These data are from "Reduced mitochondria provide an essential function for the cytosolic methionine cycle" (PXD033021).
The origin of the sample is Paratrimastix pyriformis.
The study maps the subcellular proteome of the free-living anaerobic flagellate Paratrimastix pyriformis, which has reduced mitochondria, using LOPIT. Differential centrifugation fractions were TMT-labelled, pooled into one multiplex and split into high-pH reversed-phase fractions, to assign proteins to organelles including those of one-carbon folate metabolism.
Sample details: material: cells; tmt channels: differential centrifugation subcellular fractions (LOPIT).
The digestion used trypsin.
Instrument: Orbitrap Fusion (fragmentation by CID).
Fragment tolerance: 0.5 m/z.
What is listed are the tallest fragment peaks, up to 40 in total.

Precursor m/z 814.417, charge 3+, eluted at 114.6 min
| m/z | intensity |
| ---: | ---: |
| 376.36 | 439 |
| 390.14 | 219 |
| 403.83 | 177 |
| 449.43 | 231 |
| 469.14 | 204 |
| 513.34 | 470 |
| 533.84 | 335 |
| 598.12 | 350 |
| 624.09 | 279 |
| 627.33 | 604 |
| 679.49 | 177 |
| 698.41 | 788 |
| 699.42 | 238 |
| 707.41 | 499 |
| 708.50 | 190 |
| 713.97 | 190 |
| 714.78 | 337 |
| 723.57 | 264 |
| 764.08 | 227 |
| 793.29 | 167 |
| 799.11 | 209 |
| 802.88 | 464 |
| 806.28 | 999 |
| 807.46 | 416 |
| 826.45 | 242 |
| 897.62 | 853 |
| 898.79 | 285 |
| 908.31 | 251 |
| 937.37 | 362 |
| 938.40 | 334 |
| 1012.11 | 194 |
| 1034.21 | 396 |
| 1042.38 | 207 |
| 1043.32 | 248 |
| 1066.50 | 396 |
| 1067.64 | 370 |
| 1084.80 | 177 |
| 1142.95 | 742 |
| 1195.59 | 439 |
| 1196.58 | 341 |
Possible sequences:
1) [TMT6plex]-QFMAVMEEYSVAQANHK[TMT6plex]	very strong
Mods: a TMT 6/10/11-plex tag on the N-terminus and a TMT 6/10/11-plex tag on K17
Formula: C102[13C]8H171N25[15N]2O31S2
Monoisotopic mass: 2440.2285 Da
Matched intensity: 57%
Source protein: Syntaxin 1A (PAPYR_5039, A0ABQ8UKN6)
Location: 132-148
Stretches of unproven order: F2-A4, Y9-S10
Ions assigned: [(376.36, "y(1)"), (403.83, "b(5)²⁺"), (449.43, "y(6)²⁺"), (513.34, "y(2)"), (598.12, "b(8)²⁺"), (624.09, "y(9)²⁺"), (627.33, "y(3)"), (698.41, "y(4)"), (699.42, "y(4) iso1"), (707.41, "b(4)"), (708.50, "b(4) iso1"), (723.57, "b(10)²⁺"), (764.08, "b(11)-H2O²⁺"), (826.45, "y(5)"), (897.62, "y(6)"), (898.79, "y(6) iso1"), (908.31, "b(14)²⁺"), (937.37, "b(6)"), (1042.38, "y(16)²⁺"), (1066.50, "b(7)"), (1195.59, "b(8)"), (1196.58, "b(8) iso1")]